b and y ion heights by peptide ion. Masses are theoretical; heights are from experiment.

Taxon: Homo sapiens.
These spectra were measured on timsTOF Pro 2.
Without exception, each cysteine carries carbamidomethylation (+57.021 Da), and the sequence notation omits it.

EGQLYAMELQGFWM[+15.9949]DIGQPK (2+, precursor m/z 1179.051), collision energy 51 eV
- 542.330 (64) [y5]
- 591.277 (70) [b5]
- 662.314 (45) [b6]
- 793.355 (28) [b7]
- 804.392 (90) [y7]
- 922.398 (79) [b8]
- 990.471 (100) [y8]
- 1035.482 (38) [b9]
- 1137.540 (85) [y9]
- 1194.561 (67) [y10]
- 1367.630 (48) [b12]

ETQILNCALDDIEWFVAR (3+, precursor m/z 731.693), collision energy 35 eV
- 246.156 (7) [y2]
- 345.224 (68) [y3]
- 359.156 (77) [b3]
- 472.240 (46) [b4]
- 492.293 (45) [y4]
- 585.324 (62) [b5]
- 632.322 (82) [y10^2+]
- 678.372 (92) [y5]
- 807.415 (35) [y6]
- 859.398 (100) [b7]
- 920.499 (41) [y7]
- 930.435 (50) [b8]
- 1035.526 (62) [y8]
- 1043.519 (56) [b9]
- 1150.553 (38) [y9]
- 1263.637 (53) [y10]
- 1273.573 (87) [b11]

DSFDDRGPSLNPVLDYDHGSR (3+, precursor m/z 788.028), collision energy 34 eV
- 350.135 (39) [b3]
- 367.664 (50) [y6^2+]
- 425.178 (41) [y7^2+]
- 456.231 (22) [y4]
- 489.202 (11) [b9^2+]
- 545.744 (52) [b10^2+]
- 571.258 (37) [y5]
- 579.781 (60) [y10^2+]
- 580.189 (69) [b5]
- 602.765 (54) [b11^2+]
- 636.802 (34) [y11^2+]
- 651.291 (47) [b12^2+]
- 700.826 (48) [b13^2+]
- 734.322 (42) [y6]
- 736.290 (23) [b6]
- 757.368 (42) [b14^2+]
- 813.897 (43) [y15^2+]
- 814.881 (32) [b15^2+]
- 849.349 (100) [y7]
- 891.948 (47) [y16^2+]
- 949.461 (34) [y17^2+]
- 962.433 (60) [y8]
- 977.396 (30) [b9]
- 1006.975 (38) [y18^2+]
- 1022.456 (32) [b18^2+]
- 1061.501 (25) [y9]
- 1080.509 (22) [y19^2+]
- 1090.480 (44) [b10]
- 1158.554 (11) [y10]
- 1204.523 (28) [b11]